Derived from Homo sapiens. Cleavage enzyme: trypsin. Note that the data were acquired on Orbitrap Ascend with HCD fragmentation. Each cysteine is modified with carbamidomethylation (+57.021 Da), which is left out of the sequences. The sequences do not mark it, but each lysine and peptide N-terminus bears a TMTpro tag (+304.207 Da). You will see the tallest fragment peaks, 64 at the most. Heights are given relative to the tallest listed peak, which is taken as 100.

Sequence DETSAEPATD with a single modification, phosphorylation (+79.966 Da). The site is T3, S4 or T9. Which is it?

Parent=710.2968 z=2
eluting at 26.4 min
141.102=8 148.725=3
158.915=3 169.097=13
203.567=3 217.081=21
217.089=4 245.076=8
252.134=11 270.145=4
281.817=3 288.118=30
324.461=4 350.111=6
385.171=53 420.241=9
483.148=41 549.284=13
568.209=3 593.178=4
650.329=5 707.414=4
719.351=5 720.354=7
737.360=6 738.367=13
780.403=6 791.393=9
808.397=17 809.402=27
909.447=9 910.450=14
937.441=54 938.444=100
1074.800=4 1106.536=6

The evidence from y4 at 483.148, b5 at 808.397 and b6 at 937.441 fits T9 and not S4. Checked against y4 at 483.148, b5 at 808.397 and b6 at 937.441: T9 fits, no fit for T3. site: T9 | peptide: DETSAEPAT[+79.9663]D.

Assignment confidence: 99%
Annotation: 141.102 int(PA-CO), 169.097 int(PA), 217.081 y2-H3PO4, 288.118 y3-H3PO4, 350.111 int(PAT[+79.9663]), 385.171 y4-H3PO4, 420.241 b1, 483.148 y4, 549.284 b2, 650.329 b3, 719.351 b4-H2O, 737.360 b4, 780.403 a5, 808.397 b5, 909.447 a6, 937.441 b6